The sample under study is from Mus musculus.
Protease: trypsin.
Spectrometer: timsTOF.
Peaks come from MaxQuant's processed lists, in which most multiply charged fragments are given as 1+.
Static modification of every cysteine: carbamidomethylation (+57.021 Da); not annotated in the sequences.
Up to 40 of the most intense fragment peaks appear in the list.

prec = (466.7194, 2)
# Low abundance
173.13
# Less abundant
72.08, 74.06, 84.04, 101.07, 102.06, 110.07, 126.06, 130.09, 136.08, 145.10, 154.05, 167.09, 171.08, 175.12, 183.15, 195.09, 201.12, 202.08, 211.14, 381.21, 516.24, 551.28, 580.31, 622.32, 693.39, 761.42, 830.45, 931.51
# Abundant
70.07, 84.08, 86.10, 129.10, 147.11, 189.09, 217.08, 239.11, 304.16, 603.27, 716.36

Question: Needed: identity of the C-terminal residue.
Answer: R, that is, arginine.

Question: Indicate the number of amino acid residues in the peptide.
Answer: Length: 8 residues.

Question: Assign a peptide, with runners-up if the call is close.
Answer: SEISPDER, probability 99%

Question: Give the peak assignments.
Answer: 70.07 (immonium P); 84.04 (immonium E-18); 86.10 (immonium L/I); 102.06 (immonium E); 173.13 (internal IS-28); 175.12 (y1); 189.09 (a2); 201.12 (internal IS); 217.08 (b2); 304.16 (y2); 516.24 (y4); 603.27 (y5); 716.36 (y6)

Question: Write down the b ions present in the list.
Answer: b2.

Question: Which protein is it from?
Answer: SEC24 homolog D, COPII coat complex component (Sec24d, Q6NXL1), residues 859 to 866.

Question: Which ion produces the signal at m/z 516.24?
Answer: The signal at m/z 516.24 is annotated y4: the last 4 residues (PDER), charge 1+.

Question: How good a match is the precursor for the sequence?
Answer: Calculated m/z 466.7196 implies an error of -0.5 ppm.